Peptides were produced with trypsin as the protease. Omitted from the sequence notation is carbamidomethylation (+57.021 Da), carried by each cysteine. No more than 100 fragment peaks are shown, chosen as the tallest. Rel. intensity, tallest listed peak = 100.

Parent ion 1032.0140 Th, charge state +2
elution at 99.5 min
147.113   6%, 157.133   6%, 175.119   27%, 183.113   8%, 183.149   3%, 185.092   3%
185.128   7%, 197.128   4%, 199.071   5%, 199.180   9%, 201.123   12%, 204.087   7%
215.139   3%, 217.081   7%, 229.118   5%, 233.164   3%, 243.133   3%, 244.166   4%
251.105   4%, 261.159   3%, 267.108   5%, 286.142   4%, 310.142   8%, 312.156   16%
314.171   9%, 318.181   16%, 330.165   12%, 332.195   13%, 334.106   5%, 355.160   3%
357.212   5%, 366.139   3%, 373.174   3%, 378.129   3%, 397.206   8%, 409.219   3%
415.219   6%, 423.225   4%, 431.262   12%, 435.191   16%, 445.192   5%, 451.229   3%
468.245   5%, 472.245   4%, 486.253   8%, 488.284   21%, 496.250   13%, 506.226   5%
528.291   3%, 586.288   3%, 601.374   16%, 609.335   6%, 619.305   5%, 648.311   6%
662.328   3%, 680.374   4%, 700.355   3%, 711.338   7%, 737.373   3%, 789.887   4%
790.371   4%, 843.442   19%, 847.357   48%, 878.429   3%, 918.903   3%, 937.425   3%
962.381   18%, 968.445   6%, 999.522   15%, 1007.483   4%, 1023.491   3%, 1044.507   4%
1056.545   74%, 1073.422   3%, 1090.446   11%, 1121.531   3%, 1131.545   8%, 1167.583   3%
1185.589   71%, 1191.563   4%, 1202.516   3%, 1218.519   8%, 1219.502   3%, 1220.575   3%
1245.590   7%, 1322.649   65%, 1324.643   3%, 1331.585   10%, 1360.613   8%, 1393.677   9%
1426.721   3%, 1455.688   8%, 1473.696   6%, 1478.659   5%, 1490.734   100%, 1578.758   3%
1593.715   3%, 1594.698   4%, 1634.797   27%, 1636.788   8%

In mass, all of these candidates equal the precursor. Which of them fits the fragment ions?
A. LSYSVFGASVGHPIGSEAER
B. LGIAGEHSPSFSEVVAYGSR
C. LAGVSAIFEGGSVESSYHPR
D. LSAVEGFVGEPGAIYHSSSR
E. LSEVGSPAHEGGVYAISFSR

Answer: E
Matched b and y ions stand at 2 for A, 1 for B, 2 for C, 3 for D and 20 for E.

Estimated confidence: 99%
Annotation: [(157.133, "AI-CO internal"), (175.119, "y1"), (183.113, "b2-H2O"), (185.092, "SP internal"), (185.128, "AI internal"), (199.071, "SE-H2O internal"), (201.123, "b2"), (217.081, "SE internal"), (229.118, "EV internal"), (267.108, "HE internal"), (286.142, "EVG internal"), (312.156, "b3-H2O"), (330.165, "b3"), (373.174, "SEVG internal"), (409.219, "y3"), (468.245, "b5-H2O"), (486.253, "b5"), (496.250, "y4"), (609.335, "y5"), (680.374, "y6"), (843.442, "y7"), (878.429, "b9"), (999.522, "y9"), (1007.483, "b10"), (1023.491, "precursor-NH3^2"), (1056.545, "y10"), (1121.531, "b12"), (1167.583, "y11-H2O"), (1185.589, "y11"), (1220.575, "b13"), (1322.649, "y12"), (1393.677, "y13"), (1473.696, "y14-NH3"), (1490.734, "y14"), (1634.797, "y16"), (1636.788, "b17-H2O")]